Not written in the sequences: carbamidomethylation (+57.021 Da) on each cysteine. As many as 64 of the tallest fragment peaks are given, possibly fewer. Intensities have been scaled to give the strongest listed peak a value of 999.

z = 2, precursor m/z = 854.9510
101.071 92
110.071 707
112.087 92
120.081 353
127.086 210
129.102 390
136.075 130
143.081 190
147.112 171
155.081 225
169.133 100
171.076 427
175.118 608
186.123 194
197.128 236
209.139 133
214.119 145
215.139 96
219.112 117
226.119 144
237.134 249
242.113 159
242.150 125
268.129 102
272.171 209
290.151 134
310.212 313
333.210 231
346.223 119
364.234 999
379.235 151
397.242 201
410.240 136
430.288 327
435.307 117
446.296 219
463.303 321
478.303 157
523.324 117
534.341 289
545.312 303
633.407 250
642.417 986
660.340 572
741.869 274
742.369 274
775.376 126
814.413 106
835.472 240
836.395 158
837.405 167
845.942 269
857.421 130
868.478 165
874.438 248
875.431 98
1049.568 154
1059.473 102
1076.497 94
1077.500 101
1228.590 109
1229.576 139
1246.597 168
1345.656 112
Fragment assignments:
y1: 175.118
y3: 430.288
y4: 545.312
y5: 660.340
y6: 775.376
y7: 874.438
y9: 1076.497
y11: 1246.597
y12: 1345.656
y13²⁺: 741.869
b3: 364.234
b4: 463.303
b5: 534.341
b6: 633.407
b8: 835.472
b10: 1049.568
y7-NH3: 857.421
y9-NH3: 1059.473
y11-H2O: 1228.590
y11-NH3: 1229.576
b3-H2O: 346.223
a4: 435.307
parent-H2O²⁺: 845.942
int(HV-CO): 209.139
int(HV): 237.134
Imm-H: 110.071
Imm-R-NH3: 112.087
y13²⁺ iso1: 742.369
y9 iso1: 1077.500
Best candidate: LLHVAVSDVN[+0.9840]DDVRR [99%]
PTMs: deamidation on N10
Molecular formula: C72H121N23O25
Calculated monoisotopic mass: 1707.8904 Da
Error: -1.7 ppm
Matched intensity: 52%
Bond coverage: 11 of 14
Protein match: 26S proteasome non-ATPase regulatory subunit 1 (PSMD1, Q99460)
Protein positions: 602-616
Taxon: Homo sapiens
Observed mass: 1707.887 Da

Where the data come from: Sampled organism(s): Homo sapiens. The sample: run type: fraction series; strain: MHCC97H; material: cells; health: hepatocellular carcinoma; method: Q Exactive, data-dependent LC-MS/MS. Method used for fragmentation: HCD.